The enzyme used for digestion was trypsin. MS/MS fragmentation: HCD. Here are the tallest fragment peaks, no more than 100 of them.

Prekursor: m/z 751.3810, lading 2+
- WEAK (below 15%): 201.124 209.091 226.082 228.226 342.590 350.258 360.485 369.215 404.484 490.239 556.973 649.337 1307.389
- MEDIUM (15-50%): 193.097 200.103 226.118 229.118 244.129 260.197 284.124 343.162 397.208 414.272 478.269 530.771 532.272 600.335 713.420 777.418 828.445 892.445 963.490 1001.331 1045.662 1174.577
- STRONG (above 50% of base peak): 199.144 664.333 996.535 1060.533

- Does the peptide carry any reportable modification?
  Yes. Modification(s): oxidation on M12.

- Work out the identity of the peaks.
  199.14 is b2; 201.12 is int VE-28; 229.12 is int VE; 260.20 is y2; 284.12 is int PAD; 343.16 is int VEN; 397.21 is int PADI; 414.27 is y4-64; 478.27 is y4; 530.77 is y10^2; 600.34 is y6-64; 664.33 is y6; 713.42 is y7-64; 777.42 is y7; 828.45 is y8-64; 892.45 is y8; 963.49 is y9; 996.54 is y10-64; 1060.53 is y10; 1174.58 is y11

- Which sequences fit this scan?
  VVENPADIGEAM[Oxidation]LK (confidence 99%)